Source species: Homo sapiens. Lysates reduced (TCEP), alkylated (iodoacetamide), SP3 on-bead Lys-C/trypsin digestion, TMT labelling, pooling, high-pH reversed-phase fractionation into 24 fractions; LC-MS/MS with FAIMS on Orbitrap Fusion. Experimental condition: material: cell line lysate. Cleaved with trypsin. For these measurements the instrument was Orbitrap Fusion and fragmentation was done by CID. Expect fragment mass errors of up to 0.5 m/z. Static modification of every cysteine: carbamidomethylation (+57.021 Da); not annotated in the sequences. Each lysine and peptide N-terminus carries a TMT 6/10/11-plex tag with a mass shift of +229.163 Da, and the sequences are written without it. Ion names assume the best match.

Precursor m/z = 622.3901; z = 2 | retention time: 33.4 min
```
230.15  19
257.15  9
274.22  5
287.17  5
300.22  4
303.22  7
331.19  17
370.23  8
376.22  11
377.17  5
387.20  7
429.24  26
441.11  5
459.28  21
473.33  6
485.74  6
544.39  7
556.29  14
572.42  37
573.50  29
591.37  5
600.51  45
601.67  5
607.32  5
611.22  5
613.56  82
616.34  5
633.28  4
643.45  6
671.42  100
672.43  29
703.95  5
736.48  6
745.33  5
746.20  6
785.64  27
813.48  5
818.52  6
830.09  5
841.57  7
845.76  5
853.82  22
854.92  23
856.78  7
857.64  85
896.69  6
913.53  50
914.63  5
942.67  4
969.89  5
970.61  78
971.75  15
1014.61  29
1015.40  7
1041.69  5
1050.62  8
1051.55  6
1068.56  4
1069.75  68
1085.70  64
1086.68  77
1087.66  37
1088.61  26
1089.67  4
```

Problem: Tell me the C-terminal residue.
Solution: It is arginine (R).

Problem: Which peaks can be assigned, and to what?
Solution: 274.22 y2 +VR; 387.20 y3 +L; 287.17 y4^2 +W; 672.43 y5 +V; 785.64 y6 +L; 913.53 y7 +Q; 331.19 b1 +T; 459.28 b2 +Q; 572.42 b3 +L; 671.42 b4 +V; 857.64 b5 +W; 970.61 b6 +L; 1069.75 b7 +V; 257.15 y2-NH3; 370.23 y3-NH3; 556.29 y4-NH3; 303.22 a1; 544.39 a3; 643.45 a4; 1041.69 a7; 613.56 parent-H2O^2; 914.63 y7 isotope; 971.75 b6 isotope

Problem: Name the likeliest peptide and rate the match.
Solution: {"TQLVWLVR": "99%"}